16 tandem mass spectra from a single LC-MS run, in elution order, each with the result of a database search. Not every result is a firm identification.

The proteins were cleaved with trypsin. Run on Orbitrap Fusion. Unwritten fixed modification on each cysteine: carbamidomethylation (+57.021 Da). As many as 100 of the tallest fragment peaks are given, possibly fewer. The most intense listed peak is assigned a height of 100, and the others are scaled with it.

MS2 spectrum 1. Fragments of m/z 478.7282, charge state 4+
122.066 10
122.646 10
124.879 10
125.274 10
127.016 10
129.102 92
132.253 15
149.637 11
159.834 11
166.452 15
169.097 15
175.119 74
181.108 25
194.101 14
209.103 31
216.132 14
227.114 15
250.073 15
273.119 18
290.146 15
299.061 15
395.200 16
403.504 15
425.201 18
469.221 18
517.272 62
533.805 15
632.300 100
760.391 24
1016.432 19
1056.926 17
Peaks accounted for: 175.12 y1, 290.15 y2, 517.27 y4, 632.30 y5, 760.39 y6, 209.10 b2, 425.20 b8^2, 273.12 y2-17, 181.11 a2, 169.10 internal-PA
Leading candidate: HADSRPANSSEKDNIDR
Conf.: 0.90
Modified residues: none | Explained intensity: 51%

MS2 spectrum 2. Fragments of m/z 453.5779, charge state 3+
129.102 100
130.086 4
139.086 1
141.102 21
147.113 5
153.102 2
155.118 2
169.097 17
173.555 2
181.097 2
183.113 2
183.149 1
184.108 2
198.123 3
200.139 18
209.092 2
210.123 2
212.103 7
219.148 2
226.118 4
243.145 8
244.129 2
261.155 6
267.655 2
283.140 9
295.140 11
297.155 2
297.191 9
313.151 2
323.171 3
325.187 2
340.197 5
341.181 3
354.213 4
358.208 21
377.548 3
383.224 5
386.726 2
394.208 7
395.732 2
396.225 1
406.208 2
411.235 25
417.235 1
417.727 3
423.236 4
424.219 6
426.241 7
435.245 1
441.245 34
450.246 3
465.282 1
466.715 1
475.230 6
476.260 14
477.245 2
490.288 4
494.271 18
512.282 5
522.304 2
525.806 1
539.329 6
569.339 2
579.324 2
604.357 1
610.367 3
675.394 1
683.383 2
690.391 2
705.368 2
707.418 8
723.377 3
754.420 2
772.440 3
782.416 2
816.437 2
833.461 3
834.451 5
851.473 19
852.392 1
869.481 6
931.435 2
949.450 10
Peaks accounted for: 147.11 y1, 261.16 y2, 358.21 y3, 852.39 y7, 949.45 y8, 475.23 y8^2, 129.10 y1-18, 130.09 y1-17, 243.15 y2-18, 244.13 y2-17, 340.20 y3-18, 341.18 y3-17, 441.25 y4-98, 569.34 y5-98, 683.38 y6-98, 754.42 y7-98, 851.47 y8-98, 931.44 y8-18, 426.24 y8-98^2, 466.72 y8-17^2, 490.29 y9-98^2, 525.81 y10-98^2, 183.15 a2, 283.14 internal-PAN, 297.19 internal-PAK, 411.24 internal-KPAN, 465.28 internal-PAKPA, 579.32 internal-PAKPAN
Leading candidate: IPAKPANKT[+79.9663]PNK
Conf.: 0.98
Modified residues: phosphorylation on T9 | Explained intensity: 55%

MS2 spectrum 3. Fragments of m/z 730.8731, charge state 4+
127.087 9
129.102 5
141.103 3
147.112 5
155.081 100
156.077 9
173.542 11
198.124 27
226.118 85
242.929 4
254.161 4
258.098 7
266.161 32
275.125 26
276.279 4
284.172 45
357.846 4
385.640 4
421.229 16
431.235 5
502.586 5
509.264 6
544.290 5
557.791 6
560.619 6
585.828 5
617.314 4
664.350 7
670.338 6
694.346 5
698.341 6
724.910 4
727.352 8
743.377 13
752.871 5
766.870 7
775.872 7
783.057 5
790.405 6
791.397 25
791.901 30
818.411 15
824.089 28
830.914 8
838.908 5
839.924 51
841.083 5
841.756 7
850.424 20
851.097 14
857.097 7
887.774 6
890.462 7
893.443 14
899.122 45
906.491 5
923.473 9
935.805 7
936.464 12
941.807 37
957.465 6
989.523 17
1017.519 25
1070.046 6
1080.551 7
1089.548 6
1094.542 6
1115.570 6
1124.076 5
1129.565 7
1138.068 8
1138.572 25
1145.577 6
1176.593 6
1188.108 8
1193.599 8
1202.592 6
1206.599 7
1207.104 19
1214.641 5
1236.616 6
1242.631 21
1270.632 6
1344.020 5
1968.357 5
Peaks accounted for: 147.11 y1, 284.17 y2, 421.23 y3, 957.47 y8, 694.35 y11^2, 791.40 y13^2, 839.92 y14^2, 824.09 y21^3, 899.12 y23^3, 941.81 y25^3, 155.08 b2, 226.12 b3, 557.79 b11^2, 1242.63 b12, 129.10 y1-18, 266.16 y2-18, 830.91 y14-18^2, 127.09 a2, 198.12 a3, 1214.64 a12, 254.16 internal-PR, 275.13 internal-HH, 664.35 internal-PRPNAQ, 791.90 y13^2 iso1
Leading candidate: PGAPQPRPNAQQPPPHHRPSSQHHHK
Conf.: 0.90
Modified residues: none | Explained intensity: 57%

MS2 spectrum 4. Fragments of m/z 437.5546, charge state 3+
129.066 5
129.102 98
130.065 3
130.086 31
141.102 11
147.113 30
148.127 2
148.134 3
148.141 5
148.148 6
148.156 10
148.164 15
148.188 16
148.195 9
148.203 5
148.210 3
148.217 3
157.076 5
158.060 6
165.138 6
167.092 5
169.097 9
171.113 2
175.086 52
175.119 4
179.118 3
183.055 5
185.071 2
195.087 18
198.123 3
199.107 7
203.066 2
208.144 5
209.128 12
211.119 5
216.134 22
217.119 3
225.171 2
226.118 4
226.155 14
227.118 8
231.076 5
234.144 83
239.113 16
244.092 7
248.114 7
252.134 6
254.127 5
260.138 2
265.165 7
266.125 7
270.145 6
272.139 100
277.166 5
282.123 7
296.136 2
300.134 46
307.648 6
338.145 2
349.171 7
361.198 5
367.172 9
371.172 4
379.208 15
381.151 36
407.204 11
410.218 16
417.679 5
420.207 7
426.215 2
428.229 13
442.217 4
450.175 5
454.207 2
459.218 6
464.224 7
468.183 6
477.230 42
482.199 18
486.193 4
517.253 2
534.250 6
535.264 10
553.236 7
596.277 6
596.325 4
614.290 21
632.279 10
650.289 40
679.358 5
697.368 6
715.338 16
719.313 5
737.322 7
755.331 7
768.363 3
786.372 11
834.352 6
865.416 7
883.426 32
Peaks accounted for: 147.11 y1, 234.14 y2, 349.17 y3, 175.09 y3^2, 420.21 y4, 477.23 y5, 614.29 y6, 307.65 y6^2, 715.34 y7, 786.37 y8, 883.43 y9, 442.22 y9^2, 226.16 b2, 428.23 b3, 697.37 b6, 129.10 y1-18, 130.09 y1-17, 216.13 y2-18, 217.12 y2-17, 459.22 y5-18, 596.28 y6-18, 768.36 y8-18, 865.42 y9-18, 534.25 y10-18^2, 208.14 b2-18, 209.13 b2-17, 410.22 b3-18, 679.36 b6-18, 244.09 internal-GAD, 252.13 internal-PAT-18, 266.13 internal-HGA, 270.15 internal-PAT, 296.14 internal-THG, 367.17 internal-ATHG, 371.17 internal-W[+15.9949]PA, 381.15 internal-HGAD, 407.20 internal-PATH, 464.22 internal-PATHG, 535.26 internal-PATHGA
Leading candidate: KPW[+15.9949]PATHGADSK
Conf.: 0.75

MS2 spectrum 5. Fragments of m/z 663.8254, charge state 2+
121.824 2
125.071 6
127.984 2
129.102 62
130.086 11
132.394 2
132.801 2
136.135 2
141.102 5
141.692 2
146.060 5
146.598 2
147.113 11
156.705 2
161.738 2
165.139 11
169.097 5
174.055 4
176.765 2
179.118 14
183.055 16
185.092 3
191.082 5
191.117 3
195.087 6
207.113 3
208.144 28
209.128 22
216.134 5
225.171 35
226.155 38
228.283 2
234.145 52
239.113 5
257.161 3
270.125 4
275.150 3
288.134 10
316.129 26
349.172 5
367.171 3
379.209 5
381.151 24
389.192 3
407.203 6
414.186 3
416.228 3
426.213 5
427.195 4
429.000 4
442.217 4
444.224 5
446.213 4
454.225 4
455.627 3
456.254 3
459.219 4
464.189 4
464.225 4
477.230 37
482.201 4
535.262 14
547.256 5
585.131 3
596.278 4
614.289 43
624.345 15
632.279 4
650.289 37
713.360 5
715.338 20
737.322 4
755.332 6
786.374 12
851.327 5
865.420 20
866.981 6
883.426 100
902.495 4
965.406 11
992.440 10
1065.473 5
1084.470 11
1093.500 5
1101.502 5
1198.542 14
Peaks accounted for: 147.11 y1, 234.15 y2, 349.17 y3, 477.23 y5, 614.29 y6, 715.34 y7, 786.37 y8, 883.43 y9, 442.22 y9^2, 1101.50 y10, 1198.54 y11, 226.16 b2, 444.22 b3, 713.36 b6, 454.23 b8^2, 1093.50 b10, 547.26 b10^2, 129.10 y1-18, 130.09 y1-17, 216.13 y2-18, 459.22 y5-18, 596.28 y6-18, 865.42 y9-18, 1084.47 y10-17, 208.14 b2-18, 209.13 b2-17, 426.21 b3-18, 427.20 b3-17, 416.23 a3, 141.10 internal-PA-28, 169.10 internal-PA, 195.09 internal-HG, 239.11 internal-TH, 288.13 internal-PW[+31.9898]-28, 316.13 internal-PW[+31.9898], 367.17 internal-ATHG, 381.15 internal-HGAD, 407.20 internal-PATH, 464.23 internal-PATHG, 535.26 internal-PATHGA
Leading candidate: KPW[+31.9898]PATHGADSK
Conf.: 0.90
Modified residues: dioxidation on W3 | Explained intensity: 70%

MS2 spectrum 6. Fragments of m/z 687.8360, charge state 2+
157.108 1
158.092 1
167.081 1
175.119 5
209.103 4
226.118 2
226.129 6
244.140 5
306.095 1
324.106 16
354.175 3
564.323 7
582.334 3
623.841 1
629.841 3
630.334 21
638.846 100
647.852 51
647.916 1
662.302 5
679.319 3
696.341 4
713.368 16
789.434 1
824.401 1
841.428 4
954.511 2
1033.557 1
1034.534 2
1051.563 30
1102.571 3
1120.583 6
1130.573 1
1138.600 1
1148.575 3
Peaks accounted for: 175.12 y1, 713.37 y6, 841.43 y7, 954.51 y8, 1051.56 y9, 324.11 b2, 662.30 b5, 157.11 y1-18, 158.09 y1-17, 696.34 y6-17, 824.40 y7-17, 1034.53 y9-17, 1120.58 y10-98, 226.13 b2-98, 306.10 b2-18, 564.32 b5-98, 789.43 b7-98, 1102.57 b10-98, 638.85 precursor-98^2, 679.32 precursor-17^2, 226.12 internal-QP, 354.18 internal-QPQ
Leading candidate: RS[+79.9663]PLQPQQQGR
Conf.: 0.99
Modified residues: phosphorylation on S2 | Explained intensity: 69%

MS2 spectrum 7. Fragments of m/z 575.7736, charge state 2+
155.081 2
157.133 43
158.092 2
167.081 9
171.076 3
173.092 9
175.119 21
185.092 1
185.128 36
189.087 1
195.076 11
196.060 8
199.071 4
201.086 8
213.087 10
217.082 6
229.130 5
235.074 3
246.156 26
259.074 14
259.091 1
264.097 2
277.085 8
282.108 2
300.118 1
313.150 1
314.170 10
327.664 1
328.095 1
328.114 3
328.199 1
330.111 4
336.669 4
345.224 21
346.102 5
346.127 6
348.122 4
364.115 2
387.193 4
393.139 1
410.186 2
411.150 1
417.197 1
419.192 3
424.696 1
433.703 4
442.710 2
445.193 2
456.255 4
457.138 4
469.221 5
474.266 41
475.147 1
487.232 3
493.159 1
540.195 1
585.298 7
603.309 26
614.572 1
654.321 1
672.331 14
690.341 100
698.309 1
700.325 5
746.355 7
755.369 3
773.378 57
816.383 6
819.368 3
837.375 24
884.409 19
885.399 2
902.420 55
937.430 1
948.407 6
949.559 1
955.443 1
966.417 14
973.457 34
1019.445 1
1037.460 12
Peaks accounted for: no assignments
Leading candidate: no confident match

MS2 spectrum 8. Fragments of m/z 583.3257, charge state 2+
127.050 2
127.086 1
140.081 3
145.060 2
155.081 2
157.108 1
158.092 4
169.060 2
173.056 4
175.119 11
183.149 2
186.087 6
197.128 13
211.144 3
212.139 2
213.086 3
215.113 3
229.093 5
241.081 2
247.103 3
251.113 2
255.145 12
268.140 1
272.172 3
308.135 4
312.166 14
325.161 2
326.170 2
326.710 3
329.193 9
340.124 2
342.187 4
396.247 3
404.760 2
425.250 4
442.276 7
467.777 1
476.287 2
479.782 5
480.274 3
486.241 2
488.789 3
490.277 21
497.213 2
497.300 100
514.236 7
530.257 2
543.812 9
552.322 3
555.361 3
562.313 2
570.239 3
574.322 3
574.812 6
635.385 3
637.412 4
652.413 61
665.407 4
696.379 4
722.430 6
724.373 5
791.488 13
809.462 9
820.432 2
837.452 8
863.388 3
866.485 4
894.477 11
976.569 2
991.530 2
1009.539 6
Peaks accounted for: 175.12 y1, 272.17 y2, 329.19 y3, 442.28 y4, 555.36 y5, 652.41 y6, 326.71 y6^2, 404.76 y7^2, 497.30 y9^2, 173.06 b2, 514.24 b5, 724.37 b7, 837.45 b8, 894.48 b9, 991.53 b10, 157.11 y1-18, 158.09 y1-17, 255.15 y2-17, 312.17 y3-17, 425.25 y4-17, 635.39 y6-17, 791.49 y7-17, 396.25 y7-17^2, 976.57 y9-17, 488.79 y9-17^2, 340.12 b4-18, 497.21 b5-17, 820.43 b8-17, 145.06 a2, 486.24 a5, 696.38 a7, 809.46 a8, 866.49 a9, 574.32 precursor-18^2, 574.81 precursor-17^2, 127.09 internal-GP-28, 155.08 internal-GP, 183.15 internal-PL-28, 186.09 internal-GQ, 211.14 internal-PL, 342.19 internal-GQR
Leading candidate: GN[+0.9840]GQRPLLGPR
Conf.: 0.99
Modified residues: deamidation on N2 | Explained intensity: 74%

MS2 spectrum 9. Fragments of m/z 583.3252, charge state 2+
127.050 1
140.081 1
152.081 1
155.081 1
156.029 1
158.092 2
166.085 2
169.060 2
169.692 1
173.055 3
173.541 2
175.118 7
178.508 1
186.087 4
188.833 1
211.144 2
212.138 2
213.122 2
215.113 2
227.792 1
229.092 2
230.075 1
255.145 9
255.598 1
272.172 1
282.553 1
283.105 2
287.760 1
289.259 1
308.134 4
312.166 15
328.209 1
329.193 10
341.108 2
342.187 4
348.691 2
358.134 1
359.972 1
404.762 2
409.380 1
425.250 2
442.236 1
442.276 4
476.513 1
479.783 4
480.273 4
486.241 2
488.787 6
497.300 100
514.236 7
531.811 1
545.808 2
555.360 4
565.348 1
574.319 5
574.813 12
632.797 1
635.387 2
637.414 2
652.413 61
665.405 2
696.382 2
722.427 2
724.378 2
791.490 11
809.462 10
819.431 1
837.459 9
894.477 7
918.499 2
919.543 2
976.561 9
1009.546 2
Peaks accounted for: 175.12 y1, 272.17 y2, 329.19 y3, 442.28 y4, 555.36 y5, 652.41 y6, 404.76 y7^2, 497.30 y9^2, 173.06 b2, 230.08 b3, 358.13 b4, 514.24 b5, 724.38 b7, 837.46 b8, 894.48 b9, 158.09 y1-17, 255.15 y2-17, 312.17 y3-17, 425.25 y4-17, 635.39 y6-17, 791.49 y7-17, 919.54 y8-17, 976.56 y9-17, 488.79 y9-17^2, 156.03 b2-17, 341.11 b4-17, 486.24 a5, 696.38 a7, 809.46 a8, 574.32 precursor-18^2, 574.81 precursor-17^2, 155.08 internal-GP, 186.09 internal-GQ, 211.14 internal-PL, 342.19 internal-GQR
Leading candidate: GN[+0.9840]GQRPLLGPR
Conf.: 0.98
Modified residues: deamidation on N2 | Explained intensity: 83%

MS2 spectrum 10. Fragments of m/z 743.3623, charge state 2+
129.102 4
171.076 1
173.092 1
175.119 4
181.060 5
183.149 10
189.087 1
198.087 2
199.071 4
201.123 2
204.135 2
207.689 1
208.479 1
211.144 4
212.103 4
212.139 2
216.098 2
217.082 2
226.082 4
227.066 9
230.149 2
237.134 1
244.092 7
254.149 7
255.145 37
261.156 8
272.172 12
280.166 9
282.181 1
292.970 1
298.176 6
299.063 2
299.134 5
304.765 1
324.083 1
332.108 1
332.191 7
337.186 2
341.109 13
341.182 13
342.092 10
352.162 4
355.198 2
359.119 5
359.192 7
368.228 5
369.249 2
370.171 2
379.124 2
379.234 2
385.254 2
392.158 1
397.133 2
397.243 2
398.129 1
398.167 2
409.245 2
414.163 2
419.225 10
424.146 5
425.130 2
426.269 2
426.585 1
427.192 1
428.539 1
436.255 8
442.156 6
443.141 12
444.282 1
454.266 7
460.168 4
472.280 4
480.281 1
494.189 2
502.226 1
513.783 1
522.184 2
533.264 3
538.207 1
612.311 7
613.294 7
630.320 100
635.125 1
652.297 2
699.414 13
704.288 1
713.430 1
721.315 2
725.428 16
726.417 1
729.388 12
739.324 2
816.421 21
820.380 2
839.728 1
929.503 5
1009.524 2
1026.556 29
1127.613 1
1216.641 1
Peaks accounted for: 204.14 y2, 261.16 y3, 332.19 y4, 419.23 y5, 533.26 y6, 630.32 y7, 729.39 y8, 244.09 b2, 359.12 b3, 129.10 y1-18, 612.31 y7-18, 613.29 y7-17, 226.08 b2-18, 227.07 b2-17, 341.11 b3-18, 342.09 b3-17, 216.10 a2, 282.18 internal-APL, 299.13 internal-PNS, 370.17 internal-PNSA, 427.19 internal-PNSAG
Leading candidate: QDDAPLN[+0.9840]VPNSAGGK at M+2
Conf.: 0.65
Also possible: QDDAPLNVPNSAGGK at M+3 (confidence 0.25)
The 1 Da shift has two readings: isotope or deamidation.

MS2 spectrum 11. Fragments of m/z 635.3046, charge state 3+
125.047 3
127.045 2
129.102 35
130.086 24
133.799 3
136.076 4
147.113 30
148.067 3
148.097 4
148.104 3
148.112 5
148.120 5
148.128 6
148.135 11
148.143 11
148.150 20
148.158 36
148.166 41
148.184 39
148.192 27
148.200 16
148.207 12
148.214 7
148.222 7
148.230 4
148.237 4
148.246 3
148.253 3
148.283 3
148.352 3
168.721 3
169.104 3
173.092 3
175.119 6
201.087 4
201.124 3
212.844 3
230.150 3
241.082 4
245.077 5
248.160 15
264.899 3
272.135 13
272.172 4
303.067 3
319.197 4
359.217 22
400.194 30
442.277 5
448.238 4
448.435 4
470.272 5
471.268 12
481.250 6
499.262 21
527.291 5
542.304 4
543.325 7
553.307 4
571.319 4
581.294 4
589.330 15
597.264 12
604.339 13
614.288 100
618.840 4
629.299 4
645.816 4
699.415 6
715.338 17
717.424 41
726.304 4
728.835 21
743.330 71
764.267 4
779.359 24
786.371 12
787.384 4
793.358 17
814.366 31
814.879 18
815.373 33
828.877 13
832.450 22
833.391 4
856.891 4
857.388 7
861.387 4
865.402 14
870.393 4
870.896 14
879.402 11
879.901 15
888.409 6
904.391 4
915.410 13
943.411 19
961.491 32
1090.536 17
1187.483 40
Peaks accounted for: no assignments
Leading candidate: no peptide assigned

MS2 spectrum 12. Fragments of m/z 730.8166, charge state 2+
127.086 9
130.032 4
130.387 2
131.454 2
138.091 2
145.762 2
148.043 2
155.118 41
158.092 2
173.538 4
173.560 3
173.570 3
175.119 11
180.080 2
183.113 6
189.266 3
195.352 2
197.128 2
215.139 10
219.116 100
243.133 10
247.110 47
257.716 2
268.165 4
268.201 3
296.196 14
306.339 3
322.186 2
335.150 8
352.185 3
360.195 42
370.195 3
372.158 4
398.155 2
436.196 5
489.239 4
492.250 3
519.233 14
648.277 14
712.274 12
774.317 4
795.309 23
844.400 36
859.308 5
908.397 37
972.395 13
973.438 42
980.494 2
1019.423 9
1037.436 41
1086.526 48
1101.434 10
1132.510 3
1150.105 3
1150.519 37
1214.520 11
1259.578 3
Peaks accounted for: 175.12 y1, 335.15 y2, 436.20 y3, 859.31 y6, 972.40 y7, 1101.43 y8, 1214.52 y9, 247.11 b2, 360.20 b3, 489.24 b4, 158.09 y1-17, 183.11 b2-64, 296.20 b3-64, 219.12 a2
Leading candidate: M[+15.9949]VLELM[+31.9898]EMTCR
Conf.: 0.75
Also possible: M[+15.9949]VLELMEM[+31.9898]TCR (confidence 0.15)
These differ only in where the modification sits.

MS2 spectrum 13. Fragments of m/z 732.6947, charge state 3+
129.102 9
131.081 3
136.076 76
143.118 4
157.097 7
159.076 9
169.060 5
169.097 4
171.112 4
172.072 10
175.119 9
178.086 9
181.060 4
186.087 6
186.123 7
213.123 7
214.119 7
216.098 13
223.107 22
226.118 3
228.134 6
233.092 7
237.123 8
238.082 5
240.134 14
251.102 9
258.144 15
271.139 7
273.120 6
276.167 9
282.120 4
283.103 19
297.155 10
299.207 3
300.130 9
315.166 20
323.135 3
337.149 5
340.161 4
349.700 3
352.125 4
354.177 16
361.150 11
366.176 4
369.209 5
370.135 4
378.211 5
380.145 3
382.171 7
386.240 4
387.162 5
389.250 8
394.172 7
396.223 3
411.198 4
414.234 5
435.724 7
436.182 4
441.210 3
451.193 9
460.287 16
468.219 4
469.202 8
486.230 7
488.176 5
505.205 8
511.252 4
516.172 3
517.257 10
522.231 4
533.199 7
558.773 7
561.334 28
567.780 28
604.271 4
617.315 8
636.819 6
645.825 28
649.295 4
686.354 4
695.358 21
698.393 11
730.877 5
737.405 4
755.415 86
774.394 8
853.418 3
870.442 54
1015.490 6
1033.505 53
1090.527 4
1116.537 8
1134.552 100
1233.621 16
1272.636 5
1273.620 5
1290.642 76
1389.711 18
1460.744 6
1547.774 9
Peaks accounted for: no assignments
Leading candidate: no peptide assigned

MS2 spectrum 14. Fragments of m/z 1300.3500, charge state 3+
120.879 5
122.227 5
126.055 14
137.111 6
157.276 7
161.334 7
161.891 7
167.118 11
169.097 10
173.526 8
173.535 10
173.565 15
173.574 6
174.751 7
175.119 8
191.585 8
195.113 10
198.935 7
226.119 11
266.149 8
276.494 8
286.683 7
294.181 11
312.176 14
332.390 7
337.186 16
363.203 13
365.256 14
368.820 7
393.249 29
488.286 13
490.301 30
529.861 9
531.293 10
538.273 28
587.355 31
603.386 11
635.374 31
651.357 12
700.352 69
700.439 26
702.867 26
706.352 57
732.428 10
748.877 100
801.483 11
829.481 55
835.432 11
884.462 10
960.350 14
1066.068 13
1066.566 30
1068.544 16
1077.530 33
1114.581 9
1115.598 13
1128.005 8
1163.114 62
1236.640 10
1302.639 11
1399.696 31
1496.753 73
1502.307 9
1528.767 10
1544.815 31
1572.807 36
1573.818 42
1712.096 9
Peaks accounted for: 175.12 y1, 312.18 y2, 538.27 y4, 651.36 y5, 1077.53 y9, 1302.64 y11, 1399.70 y12, 700.35 y12^2, 1496.75 y13, 748.88 y13^2, 1066.07 y19^2, 1114.58 y20^2, 1163.11 y21^2, 266.15 internal-PPA, 294.18 internal-PPV, 337.19 internal-PAPA, 363.20 internal-PPPA, 393.25 internal-PPVV, 488.29 internal-PPPPV, 490.30 internal-PPPVV, 531.29 internal-PPPAPA, 587.36 internal-PPPPVV, 603.39 internal-PPPVVI, 635.37 internal-PPVVIE, 1066.57 y19^2 iso1
Leading candidate: PTTAIREM[+15.9949]QPPPAPAPPPPVVIEPPPQPAEELPEHR
Conf.: 0.85
Modified residues: oxidation on M8 | Explained intensity: 53%

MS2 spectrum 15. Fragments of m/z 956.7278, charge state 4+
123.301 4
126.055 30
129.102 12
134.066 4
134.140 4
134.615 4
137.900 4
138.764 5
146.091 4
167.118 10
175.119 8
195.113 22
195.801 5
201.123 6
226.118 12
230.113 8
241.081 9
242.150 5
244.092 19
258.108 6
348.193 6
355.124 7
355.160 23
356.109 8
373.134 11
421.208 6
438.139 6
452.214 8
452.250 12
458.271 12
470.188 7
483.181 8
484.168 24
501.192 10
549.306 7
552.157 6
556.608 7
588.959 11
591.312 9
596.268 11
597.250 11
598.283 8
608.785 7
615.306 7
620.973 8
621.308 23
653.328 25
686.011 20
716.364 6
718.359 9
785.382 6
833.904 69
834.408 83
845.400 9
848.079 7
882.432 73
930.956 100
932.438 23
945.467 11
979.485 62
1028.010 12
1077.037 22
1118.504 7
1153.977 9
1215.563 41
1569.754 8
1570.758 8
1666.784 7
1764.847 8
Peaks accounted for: 175.12 y1, 458.27 y4, 716.36 y6, 845.40 y7, 932.44 y8, 1118.50 y9, 1215.56 y10, 1569.75 y13, 785.38 y13^2, 833.90 y14^2, 882.43 y15^2, 930.96 y16^2, 620.97 y16^3, 979.49 y17^2, 653.33 y17^3, 1028.01 y18^2, 258.11 b2, 373.13 b3, 501.19 b4, 241.08 b2-17, 355.12 b3-18, 356.11 b3-17, 483.18 b4-18, 484.17 b4-17, 596.27 b5-18, 597.25 b5-17, 230.11 a2, 167.12 internal-PP-28, 195.11 internal-PP, 201.12 internal-IS, 226.12 internal-PQ, 242.15 internal-QI, 244.09 internal-DQ, 348.19 internal-ISF, 355.16 internal-PQE, 421.21 internal-EPPP, 452.21 internal-PQEP, 452.25 internal-PPEK, 470.19 internal-DPQE, 549.31 internal-PPPEK, 621.31 y16^3 iso1, 834.41 y14^2 iso1, 1570.76 y13 iso1
Leading candidate: QEDQIISFIKDPQEPPPPPPPEKPWSEEESPVR at M+1
Conf.: 0.99
Modified residues: none | Explained intensity: 79%

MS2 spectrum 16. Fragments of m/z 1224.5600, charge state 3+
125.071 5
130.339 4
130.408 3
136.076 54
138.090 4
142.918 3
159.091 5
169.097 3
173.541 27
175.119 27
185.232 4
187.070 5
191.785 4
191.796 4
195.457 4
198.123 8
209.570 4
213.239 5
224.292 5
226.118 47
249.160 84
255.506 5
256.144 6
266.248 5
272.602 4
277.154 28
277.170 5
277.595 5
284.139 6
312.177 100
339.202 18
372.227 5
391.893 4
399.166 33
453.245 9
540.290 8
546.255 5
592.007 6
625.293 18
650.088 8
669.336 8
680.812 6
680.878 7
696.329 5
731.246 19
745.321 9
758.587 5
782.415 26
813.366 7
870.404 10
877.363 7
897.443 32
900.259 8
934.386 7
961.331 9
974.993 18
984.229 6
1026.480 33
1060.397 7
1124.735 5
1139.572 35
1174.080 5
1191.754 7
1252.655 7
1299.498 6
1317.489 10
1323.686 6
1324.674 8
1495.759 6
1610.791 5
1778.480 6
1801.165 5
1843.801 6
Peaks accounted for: 175.12 y1, 312.18 y2, 540.29 y4, 669.34 y5, 782.42 y6, 897.44 y7, 1026.48 y8, 1139.57 y9, 1252.66 y10, 1323.69 y11, 974.99 y17^2, 277.15 b2, 249.16 a2, 169.10 internal-AP, 187.07 internal-GE, 198.12 internal-PQ-28, 226.12 internal-PQ, 256.14 internal-PW-28, 284.14 internal-PW, 339.20 internal-PQL, 399.17 internal-PWD, 731.25 internal-PWDGCD, 136.08 imm(Y), 159.09 imm(W)
Leading candidate: YLEPWDGCDTEVGEAPQLN[+0.9840]GDALLEDLELDHR at M+1
Conf.: 0.85
Modified residues: deamidation on N19 | Explained intensity: 66%